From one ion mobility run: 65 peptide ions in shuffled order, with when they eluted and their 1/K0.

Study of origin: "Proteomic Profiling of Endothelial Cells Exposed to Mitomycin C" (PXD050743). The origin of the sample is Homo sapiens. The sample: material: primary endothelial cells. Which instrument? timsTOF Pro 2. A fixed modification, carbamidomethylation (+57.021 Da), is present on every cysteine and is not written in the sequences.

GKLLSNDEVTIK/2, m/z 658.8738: 20.7 min, 1/K0 0.985
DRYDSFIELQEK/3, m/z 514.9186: 31.6 min, 1/K0 0.810
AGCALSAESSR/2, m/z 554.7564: 8.7 min, 1/K0 0.891
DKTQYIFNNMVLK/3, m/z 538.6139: 41.5 min, 1/K0 0.780
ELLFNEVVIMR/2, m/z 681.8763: 55.7 min, 1/K0 0.982
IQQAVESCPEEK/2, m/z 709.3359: 9.3 min, 1/K0 1.006
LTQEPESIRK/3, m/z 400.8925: 8.7 min, 1/K0 0.713
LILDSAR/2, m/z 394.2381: 18.3 min, 1/K0 0.784
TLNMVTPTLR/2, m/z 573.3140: 32.7 min, 1/K0 0.912
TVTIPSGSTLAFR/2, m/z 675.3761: 38.3 min, 1/K0 0.973
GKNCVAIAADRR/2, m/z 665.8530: 7.8 min, 1/K0 0.974
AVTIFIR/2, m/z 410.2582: 33.5 min, 1/K0 0.775
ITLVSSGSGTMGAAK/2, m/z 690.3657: 22.4 min, 1/K0 0.995
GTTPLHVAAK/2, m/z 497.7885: 10.6 min, 1/K0 0.843
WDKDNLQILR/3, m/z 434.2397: 30.4 min, 1/K0 0.798
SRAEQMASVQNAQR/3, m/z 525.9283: 8.5 min, 1/K0 0.847
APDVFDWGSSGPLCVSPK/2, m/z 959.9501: 52.9 min, 1/K0 1.156
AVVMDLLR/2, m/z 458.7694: 41.0 min, 1/K0 0.834
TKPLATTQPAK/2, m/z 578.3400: 7.4 min, 1/K0 0.915
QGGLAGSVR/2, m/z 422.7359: 9.8 min, 1/K0 0.773
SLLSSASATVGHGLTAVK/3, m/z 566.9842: 40.1 min, 1/K0 0.897
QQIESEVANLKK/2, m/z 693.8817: 17.2 min, 1/K0 0.997
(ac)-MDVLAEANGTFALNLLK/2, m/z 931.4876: 64.1 min, 1/K0 1.235
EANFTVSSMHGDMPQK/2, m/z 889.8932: 21.8 min, 1/K0 1.112
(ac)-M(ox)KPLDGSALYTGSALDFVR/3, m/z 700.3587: 40.9 min, 1/K0 0.963
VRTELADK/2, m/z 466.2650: 7.3 min, 1/K0 0.834
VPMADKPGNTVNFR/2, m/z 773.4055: 19.1 min, 1/K0 1.055
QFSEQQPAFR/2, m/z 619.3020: 18.0 min, 1/K0 0.913
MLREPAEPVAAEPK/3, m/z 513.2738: 17.2 min, 1/K0 0.895
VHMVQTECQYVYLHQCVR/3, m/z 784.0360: 24.6 min, 1/K0 1.016
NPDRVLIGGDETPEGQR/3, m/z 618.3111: 18.3 min, 1/K0 0.828
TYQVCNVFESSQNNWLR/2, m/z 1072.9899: 49.0 min, 1/K0 1.203
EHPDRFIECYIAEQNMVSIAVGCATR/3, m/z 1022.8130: 53.4 min, 1/K0 1.053
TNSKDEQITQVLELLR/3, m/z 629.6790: 54.5 min, 1/K0 0.834
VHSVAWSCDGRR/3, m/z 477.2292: 9.7 min, 1/K0 0.797
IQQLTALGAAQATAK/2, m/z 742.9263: 27.3 min, 1/K0 1.085
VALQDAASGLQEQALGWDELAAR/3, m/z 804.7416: 55.0 min, 1/K0 1.043
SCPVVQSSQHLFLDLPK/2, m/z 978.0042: 45.2 min, 1/K0 1.242
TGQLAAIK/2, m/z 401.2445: 13.3 min, 1/K0 0.762
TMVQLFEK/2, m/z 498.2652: 33.8 min, 1/K0 0.837
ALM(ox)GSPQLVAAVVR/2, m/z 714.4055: 39.4 min, 1/K0 1.024
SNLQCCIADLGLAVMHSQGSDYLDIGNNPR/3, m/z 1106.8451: 59.7 min, 1/K0 1.128
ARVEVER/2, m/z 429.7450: 6.7 min, 1/K0 0.799
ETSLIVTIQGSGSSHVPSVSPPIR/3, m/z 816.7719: 45.4 min, 1/K0 1.020
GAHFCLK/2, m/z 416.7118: 12.2 min, 1/K0 0.804
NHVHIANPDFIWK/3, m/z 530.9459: 31.8 min, 1/K0 0.860
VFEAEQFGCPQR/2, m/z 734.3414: 24.3 min, 1/K0 1.011
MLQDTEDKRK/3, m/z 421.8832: 6.0 min, 1/K0 0.722
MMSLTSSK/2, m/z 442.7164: 15.1 min, 1/K0 0.794
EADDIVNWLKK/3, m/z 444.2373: 39.1 min, 1/K0 0.772
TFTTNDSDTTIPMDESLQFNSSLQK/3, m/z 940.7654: 46.9 min, 1/K0 1.027
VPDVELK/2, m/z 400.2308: 18.1 min, 1/K0 0.759
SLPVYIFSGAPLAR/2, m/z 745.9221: 56.1 min, 1/K0 1.001
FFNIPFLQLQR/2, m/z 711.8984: 61.5 min, 1/K0 0.990
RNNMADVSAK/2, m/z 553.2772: 7.1 min, 1/K0 0.893
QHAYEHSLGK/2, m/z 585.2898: 6.4 min, 1/K0 0.907
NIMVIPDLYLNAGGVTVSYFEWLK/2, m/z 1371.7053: 63.9 min, 1/K0 1.395
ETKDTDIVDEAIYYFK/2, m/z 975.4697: 53.9 min, 1/K0 1.175
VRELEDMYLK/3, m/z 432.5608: 24.8 min, 1/K0 0.775
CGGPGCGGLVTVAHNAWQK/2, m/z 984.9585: 28.6 min, 1/K0 1.261
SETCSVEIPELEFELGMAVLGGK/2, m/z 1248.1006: 62.8 min, 1/K0 1.317
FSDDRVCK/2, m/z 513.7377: 7.2 min, 1/K0 0.878
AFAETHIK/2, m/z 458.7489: 10.2 min, 1/K0 0.832
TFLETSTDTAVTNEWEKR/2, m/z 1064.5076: 34.6 min, 1/K0 1.283
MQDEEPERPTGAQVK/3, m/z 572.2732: 9.9 min, 1/K0 0.852